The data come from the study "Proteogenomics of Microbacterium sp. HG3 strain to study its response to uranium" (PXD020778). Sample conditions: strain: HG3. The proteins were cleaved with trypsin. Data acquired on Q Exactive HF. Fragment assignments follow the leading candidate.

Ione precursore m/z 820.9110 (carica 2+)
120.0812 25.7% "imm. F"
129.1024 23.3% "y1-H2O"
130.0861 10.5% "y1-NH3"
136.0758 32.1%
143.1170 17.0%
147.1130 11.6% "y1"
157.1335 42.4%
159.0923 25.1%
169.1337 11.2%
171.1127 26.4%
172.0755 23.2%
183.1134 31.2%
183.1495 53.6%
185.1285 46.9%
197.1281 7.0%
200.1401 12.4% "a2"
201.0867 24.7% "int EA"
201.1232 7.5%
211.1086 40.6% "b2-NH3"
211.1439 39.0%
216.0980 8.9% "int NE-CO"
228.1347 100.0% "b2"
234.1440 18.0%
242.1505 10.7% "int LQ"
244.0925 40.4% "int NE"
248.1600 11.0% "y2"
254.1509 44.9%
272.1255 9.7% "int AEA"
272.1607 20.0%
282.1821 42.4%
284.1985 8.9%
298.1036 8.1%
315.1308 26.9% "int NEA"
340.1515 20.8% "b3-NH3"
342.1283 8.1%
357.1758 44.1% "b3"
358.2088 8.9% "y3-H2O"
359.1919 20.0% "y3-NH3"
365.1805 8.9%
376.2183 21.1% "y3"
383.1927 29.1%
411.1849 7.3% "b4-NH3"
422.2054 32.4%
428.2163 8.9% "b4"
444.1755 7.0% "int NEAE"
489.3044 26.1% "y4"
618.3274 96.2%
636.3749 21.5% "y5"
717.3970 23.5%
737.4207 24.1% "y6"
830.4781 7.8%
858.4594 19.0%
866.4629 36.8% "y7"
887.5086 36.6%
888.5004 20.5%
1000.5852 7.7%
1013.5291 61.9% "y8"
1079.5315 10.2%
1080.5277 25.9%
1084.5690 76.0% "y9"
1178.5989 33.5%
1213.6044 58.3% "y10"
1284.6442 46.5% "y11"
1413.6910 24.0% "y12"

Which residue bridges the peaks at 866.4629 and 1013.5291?
For a gap of 147.0662, the match is phenylalanine (F), with residue mass 147.0684.

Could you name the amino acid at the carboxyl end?
K, that is, lysine.

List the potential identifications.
{"LNEAEAFETFLQTK": "99%"}
Further peaks fit a co-eluting peptide: VATVAWANHEVPLALGIVPVGMSK, 3+, precursor 820.46. Ions: b2 171.1127, y2 234.1440, b3 272.1607, y4 422.2054, y6 618.3274, y7 717.3970, y8 830.4781, y9 887.5086, y10 1000.5852, b10 1079.5315, b11 1178.5989